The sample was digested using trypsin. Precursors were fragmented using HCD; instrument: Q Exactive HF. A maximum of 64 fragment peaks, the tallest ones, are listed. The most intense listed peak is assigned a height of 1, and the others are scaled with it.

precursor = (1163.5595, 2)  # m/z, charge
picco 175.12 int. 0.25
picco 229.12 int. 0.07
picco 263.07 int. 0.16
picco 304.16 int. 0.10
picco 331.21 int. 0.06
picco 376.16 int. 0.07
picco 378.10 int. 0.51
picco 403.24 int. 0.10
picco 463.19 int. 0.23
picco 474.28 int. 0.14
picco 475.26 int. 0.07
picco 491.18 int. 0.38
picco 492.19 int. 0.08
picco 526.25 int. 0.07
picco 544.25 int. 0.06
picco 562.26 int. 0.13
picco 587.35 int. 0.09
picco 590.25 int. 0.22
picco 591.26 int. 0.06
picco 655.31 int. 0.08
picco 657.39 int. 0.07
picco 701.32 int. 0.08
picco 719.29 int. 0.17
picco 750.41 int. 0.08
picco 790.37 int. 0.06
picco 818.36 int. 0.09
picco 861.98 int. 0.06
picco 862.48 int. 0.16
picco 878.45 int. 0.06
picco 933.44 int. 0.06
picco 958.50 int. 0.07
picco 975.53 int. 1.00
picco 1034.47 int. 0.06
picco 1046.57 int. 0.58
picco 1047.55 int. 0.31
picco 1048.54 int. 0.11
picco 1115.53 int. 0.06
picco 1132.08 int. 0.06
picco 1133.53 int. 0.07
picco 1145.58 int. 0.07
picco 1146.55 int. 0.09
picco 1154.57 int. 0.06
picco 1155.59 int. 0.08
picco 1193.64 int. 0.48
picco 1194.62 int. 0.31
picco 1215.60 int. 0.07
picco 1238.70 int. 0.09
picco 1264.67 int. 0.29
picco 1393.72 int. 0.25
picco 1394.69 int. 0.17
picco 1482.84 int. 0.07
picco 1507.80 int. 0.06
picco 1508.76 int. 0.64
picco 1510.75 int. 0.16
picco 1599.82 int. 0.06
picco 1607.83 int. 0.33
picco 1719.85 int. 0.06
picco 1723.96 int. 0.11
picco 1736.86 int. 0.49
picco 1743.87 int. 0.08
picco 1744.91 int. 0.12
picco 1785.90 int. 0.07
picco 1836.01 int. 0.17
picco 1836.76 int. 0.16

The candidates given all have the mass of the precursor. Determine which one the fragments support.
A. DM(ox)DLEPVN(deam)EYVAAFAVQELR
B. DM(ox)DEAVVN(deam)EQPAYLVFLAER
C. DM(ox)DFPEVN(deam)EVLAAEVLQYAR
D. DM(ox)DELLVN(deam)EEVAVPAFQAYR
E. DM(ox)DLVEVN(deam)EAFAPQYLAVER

The peptide is DM(ox)DLVEVN(deam)EAFAPQYLAVER (E). Matches among the b and y ions: 6 for A, 4 for B, 3 for C, 3 for D and 19 for E.

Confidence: secure, 98%
Peak identities:
| m/z | ion |
|---|---|
| 175.12 | y1 |
| 229.12 | int. DL |
| 263.07 | b2 |
| 304.16 | y2 |
| 378.10 | b3 |
| 403.24 | y3 |
| 463.19 | a4 |
| 491.18 | b4 |
| 526.25 | b5-CH4SO |
| 562.26 | a5 |
| 587.35 | y5 |
| 590.25 | b5 |
| 719.29 | b6 |
| 750.41 | y6 |
| 790.37 | a7 |
| 818.36 | b7 |
| 958.50 | y8-NH3 |
| 975.53 | y8 |
| 1046.57 | y9 |
| 1193.64 | y10 |
| 1264.67 | y11 |
| 1393.72 | y12 |
| 1508.76 | y13 |
| 1607.83 | y14 |
| 1719.85 | y15-NH3 |
| 1736.86 | y15 |